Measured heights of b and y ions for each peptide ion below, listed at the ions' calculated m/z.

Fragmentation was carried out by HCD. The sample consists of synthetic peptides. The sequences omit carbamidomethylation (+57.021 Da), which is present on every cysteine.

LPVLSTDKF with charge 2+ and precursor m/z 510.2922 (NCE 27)
```
166.086	80 "y1"
211.144	170 "b2"
294.181	50 "y2"
310.213	160 "b3"
409.208	20 "y3"
423.297	50 "b4"
453.750	999 "y8^2"
597.288	200 "y5"
710.372	280 "y6"
726.403	60 "b7"
809.440	230 "y7"
854.498	30 "b8"
906.493	170 "y8"
```

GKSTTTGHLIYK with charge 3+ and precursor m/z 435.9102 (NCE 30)
```
137.081	30 "b3^2"
147.113	999 "y1"
186.124	619 "b2"
273.156	50 "b3"
310.176	579 "y2"
337.205	170 "y5^2"
365.716	70 "y6^2"
385.693	250 "b8^2"
416.240	170 "y7^2"
423.260	240 "y3"
442.235	320 "b9^2"
466.764	320 "y8^2"
517.287	260 "y9^2"
536.344	230 "y4"
560.803	629 "y10^2"
633.320	60 "b7"
673.403	190 "y5"
730.425	360 "y6"
770.379	90 "b8"
831.472	300 "y7"
932.520	320 "y8"
```

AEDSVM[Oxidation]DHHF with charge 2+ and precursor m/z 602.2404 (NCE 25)
```
166.086	100 "y1"
201.087	589 "b2"
303.145	150 "y2"
316.114	300 "b3"
403.146	100 "b4"
440.204	140 "y3"
444.687	360 "y7^2"
502.201	849 "y8^2"
519.701	230 "b9^2"
555.231	190 "y4"
566.722	350 "y9^2"
702.266	549 "y5"
801.335	250 "y6"
888.367	470 "y7"
1003.394	999 "y8"
```

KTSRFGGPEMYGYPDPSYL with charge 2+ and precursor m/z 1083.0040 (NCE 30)
```
295.165	260 "y2"
382.197	90 "y3"
473.283	40 "b4"
479.250	999 "y4"
594.277	70 "y5"
620.352	40 "b5"
656.311	120 "b12^2"
691.330	649 "y6"
737.843	220 "b13^2"
786.369	50 "b14^2"
843.883	400 "b15^2"
854.393	130 "y7"
911.415	60 "y8"
935.925	130 "b17^2"
960.490	150 "b9"
1017.457	190 "b18^2"
1091.530	100 "b10"
1254.594	80 "b11"
1311.615	120 "b12"
1474.678	240 "b13"
1686.758	40 "b15"
```

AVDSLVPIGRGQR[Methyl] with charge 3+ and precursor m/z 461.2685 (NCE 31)
```
171.113	100 "b2"
189.135	20 "y1"
286.140	20 "b3"
374.215	10 "y3"
399.241	170 "y7^2"
448.775	150 "y8^2"
505.317	80 "y9^2"
548.833	420 "y10^2"
597.336	100 "b12^2"
606.346	999 "y11^2"
655.881	20 "y12^2"
797.474	50 "y7"
```

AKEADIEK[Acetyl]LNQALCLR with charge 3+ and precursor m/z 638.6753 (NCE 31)
```
175.119	150 "y1"
200.139	160 "b2"
281.163	40 "y4^2"
288.203	120 "y2"
329.182	80 "b3"
400.219	100 "b4"
448.234	460 "y3"
464.243	260 "b8^2"
515.246	180 "b5"
520.785	20 "b9^2"
561.318	889 "y4"
577.806	20 "b10^2"
628.330	270 "b6"
632.355	999 "y5"
641.836	160 "b11^2"
677.354	20 "b12^2"
757.373	250 "b7"
760.413	609 "y6"
874.456	899 "y7"
927.478	529 "b8"
987.540	290 "y8"
1040.562	160 "b9"
1154.605	90 "b10"
1157.646	50 "y9"
1286.688	10 "y10"
```

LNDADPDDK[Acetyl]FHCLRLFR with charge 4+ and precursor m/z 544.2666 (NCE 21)
```
228.134	200 "b2"
343.161	70 "b3"
414.198	10 "b4"
478.587	50 "y10^3"
501.277	10 "y7^2"
529.225	30 "b5"
549.280	949 "y12^3"
574.811	40 "y8^2"
587.623	500 "y13^3"
611.302	260 "y14^3"
649.644	999 "y15^3"
687.658	519 "y16^3"
717.377	30 "y10^2"
774.891	10 "y11^2"
823.417	260 "y12^2"
880.930	70 "y13^2"
916.449	50 "y14^2"
```

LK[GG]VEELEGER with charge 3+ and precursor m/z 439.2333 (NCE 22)
```
175.119	70 "y1"
245.616	40 "y4^2"
292.674	20 "b4^2"
302.158	140 "y5^2"
304.162	30 "y2"
356.229	70 "b2"
357.195	90 "b5^2"
361.183	789 "y3"
413.737	50 "b6^2"
455.298	30 "b3"
478.258	20 "b7^2"
480.735	10 "y8^2"
490.226	999 "y4"
584.340	130 "b4"
601.804	40 "y9^2"
603.310	190 "y5"
713.383	779 "b5"
732.352	60 "y6"
826.467	240 "b6"
```